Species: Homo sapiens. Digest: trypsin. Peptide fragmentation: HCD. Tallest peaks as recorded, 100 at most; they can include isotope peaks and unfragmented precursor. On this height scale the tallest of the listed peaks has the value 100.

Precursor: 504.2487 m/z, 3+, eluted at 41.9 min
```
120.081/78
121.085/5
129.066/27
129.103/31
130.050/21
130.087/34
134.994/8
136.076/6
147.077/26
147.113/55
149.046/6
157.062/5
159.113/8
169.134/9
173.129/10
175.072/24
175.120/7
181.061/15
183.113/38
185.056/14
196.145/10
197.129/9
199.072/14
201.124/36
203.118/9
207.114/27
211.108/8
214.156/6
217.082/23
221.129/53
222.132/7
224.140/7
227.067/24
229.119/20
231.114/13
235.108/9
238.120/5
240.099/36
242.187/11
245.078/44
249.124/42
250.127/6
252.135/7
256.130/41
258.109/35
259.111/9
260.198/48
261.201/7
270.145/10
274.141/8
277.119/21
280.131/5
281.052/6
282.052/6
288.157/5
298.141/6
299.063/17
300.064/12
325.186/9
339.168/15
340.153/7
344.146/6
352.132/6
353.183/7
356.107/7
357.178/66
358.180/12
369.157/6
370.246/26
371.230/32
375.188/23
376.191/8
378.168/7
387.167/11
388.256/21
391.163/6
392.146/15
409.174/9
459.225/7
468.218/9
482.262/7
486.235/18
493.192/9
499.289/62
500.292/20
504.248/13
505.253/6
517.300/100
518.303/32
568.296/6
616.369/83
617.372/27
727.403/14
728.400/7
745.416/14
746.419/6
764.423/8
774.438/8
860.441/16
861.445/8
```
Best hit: SSVTFEDEVEQIK
Match confidence: 0.99
Formula: C65H103N15O26
Theoretical neutral mass: 1509.7199 Da
Intensity explained: 78%
Bonds covered: 10 of 12
Protein: G-protein coupled receptor 161 (GPR161, Q8N6U8)
Position in protein: 429-441
Species: Homo sapiens
Peaks accounted for:
m/z 147.113: y1
m/z 260.198: y2
m/z 388.256: y3
m/z 517.300: y4
m/z 616.369: y5
m/z 745.416: y6
m/z 860.441: y7
m/z 175.072: b2
m/z 274.141: b3
m/z 375.188: b4
m/z 129.103: y1-H2O
m/z 130.087: y1-NH3
m/z 242.187: y2-H2O
m/z 370.246: y3-H2O
m/z 371.230: y3-NH3
m/z 499.289: y4-H2O
m/z 727.403: y6-H2O
m/z 486.235: y8-H2O++
m/z 157.062: b2-H2O
m/z 256.130: b3-H2O
m/z 357.178: b4-H2O
m/z 147.077: a2
m/z 504.248: precursor+++
m/z 173.129: internal VT-CO
m/z 183.113: internal VT-H2O
m/z 201.124: internal VT
m/z 211.108: internal EV-H2O
m/z 217.082: internal ED-CO
m/z 221.129: internal TF-CO
m/z 227.067: internal ED-H2O
m/z 229.119: internal EV
m/z 231.114: internal TF-H2O
m/z 240.099: internal EQ-H2O
m/z 245.078: internal ED
m/z 249.124: internal TF
m/z 258.109: internal EQ
m/z 259.111: internal FE-H2O
m/z 270.145: internal SVT-H2O
m/z 277.119: internal FE
m/z 288.157: internal SVT
m/z 344.146: internal DEV
m/z 378.168: internal TFE
m/z 392.146: internal FED
m/z 493.192: internal TFED
m/z 120.081: imm(F)
m/z 121.085: imm(F) M+1
m/z 222.132: internal TF-CO M+1
m/z 250.127: internal TF M+1
m/z 261.201: y2 M+1
m/z 358.180: b4-H2O M+1
m/z 376.191: b4 M+1
m/z 500.292: y4-H2O M+1
m/z 518.303: y4 M+1
m/z 617.372: y5 M+1
m/z 728.400: y6-H2O M+1
m/z 746.419: y6 M+1
m/z 861.445: y7 M+1